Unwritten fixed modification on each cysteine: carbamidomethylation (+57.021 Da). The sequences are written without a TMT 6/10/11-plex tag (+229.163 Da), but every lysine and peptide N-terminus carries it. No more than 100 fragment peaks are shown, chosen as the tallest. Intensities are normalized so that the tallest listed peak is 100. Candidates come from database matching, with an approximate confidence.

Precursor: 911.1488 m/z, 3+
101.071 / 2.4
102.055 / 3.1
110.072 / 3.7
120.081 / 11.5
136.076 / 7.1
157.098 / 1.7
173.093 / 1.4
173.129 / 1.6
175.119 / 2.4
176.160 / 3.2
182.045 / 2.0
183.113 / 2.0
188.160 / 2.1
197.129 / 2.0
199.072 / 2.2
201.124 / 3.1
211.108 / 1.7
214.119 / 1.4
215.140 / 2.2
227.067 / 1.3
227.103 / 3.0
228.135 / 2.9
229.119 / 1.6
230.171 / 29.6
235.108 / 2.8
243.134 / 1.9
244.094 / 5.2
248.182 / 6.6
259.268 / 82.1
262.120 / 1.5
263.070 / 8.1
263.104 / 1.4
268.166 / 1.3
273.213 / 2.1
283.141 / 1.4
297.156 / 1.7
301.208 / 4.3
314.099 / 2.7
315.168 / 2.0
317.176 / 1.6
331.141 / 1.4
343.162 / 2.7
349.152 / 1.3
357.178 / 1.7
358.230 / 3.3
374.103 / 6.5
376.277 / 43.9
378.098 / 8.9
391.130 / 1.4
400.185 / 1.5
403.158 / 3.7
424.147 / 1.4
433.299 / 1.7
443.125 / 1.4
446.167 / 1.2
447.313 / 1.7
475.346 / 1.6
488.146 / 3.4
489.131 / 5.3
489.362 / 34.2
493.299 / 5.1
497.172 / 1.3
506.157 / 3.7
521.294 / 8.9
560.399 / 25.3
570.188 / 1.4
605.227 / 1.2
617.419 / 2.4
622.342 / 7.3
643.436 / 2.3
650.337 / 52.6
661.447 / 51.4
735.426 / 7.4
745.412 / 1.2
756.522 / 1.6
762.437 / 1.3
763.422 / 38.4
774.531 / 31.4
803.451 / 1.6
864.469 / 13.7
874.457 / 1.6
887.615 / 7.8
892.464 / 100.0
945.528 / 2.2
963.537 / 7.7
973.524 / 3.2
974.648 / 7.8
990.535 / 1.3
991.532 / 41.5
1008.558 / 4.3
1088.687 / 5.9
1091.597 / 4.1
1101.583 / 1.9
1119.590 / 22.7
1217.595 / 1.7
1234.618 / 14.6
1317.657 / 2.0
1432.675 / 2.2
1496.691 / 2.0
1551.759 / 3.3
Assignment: AGYEIEVQDM(ox)DFNSLITALK, probability 0.99
Mods: oxidation on M10
Intensity explained: 80%
Cleavages seen: 18 of 19
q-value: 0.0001
Source protein: Arginine-binding extracellular protein ArtP (artP, P54535)
Residues: 68-87
Taxon: Bacillus subtilis
Order not shown by the fragments: M10-D11
Annotation: 892.464 = b_6, 650.337 = b_4, 661.447 = y_4, 376.277 = y_1, 991.532 = b_7, 763.422 = b_5, 489.362 = y_2, 774.531 = y_5, 230.171 = intact tag, 560.399 = y_3, 1119.590 = b_8, 1234.618 = b_9, 864.469 = a_6, 120.081 = imm. F, 521.294 = b_3, 378.098 = internal DM(ox)D, 263.070 = internal DM(ox), 887.615 = y_6, 974.648 = y_7, 963.537 = a_7, 735.426 = a_5, 622.342 = a_4, 136.076 = imm. Y, 1088.687 = y_8, 244.094 = internal QD, 493.299 = a_3, 301.208 = b_1, 1091.597 = a_8, 506.157 = internal QDM(ox)D, 358.230 = b_2, 973.524 = b_7-H2O, 201.124 = internal SL, 102.055 = imm. E, 228.135 = internal VQ, 235.108 = internal DF-CO, 343.162 = internal VQD, 101.071 = imm. Q, 643.436 = y_4-H2O, 215.140 = internal IT, 1432.675 = b_11-CH4SO, 273.213 = a_1, 1317.657 = b_10-CH4SO, 197.129 = internal IT-H2O, 315.168 = internal NSL, 1496.691 = b_11, 183.113 = internal SL-H2O, 243.134 = internal EI, 1101.583 = b_8-H2O, 1217.595 = b_9-NH3, 297.156 = internal NSL-H2O, 357.178 = internal EVQ, 211.108 = internal EV-H2O, 229.119 = internal EV, 173.129 = internal SL-CO, 756.522 = y_5-H2O, 874.457 = b_6-H2O, 262.120 = internal FN, 173.093 = internal TA, 391.130 = internal QDM(ox), 263.104 = internal DF, 331.141 = internal FNS-H2O, 349.152 = internal FNS, 745.412 = b_5-H2O

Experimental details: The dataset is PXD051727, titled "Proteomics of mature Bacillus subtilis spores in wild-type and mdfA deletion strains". organism=Bacillus subtilis PY79. Conditions of this sample: strain: PY79; material: mature spores; extract: high pH reversed-phase peptide fraction; fraction: 4. Protease used: trypsin. These spectra were measured on Orbitrap Fusion.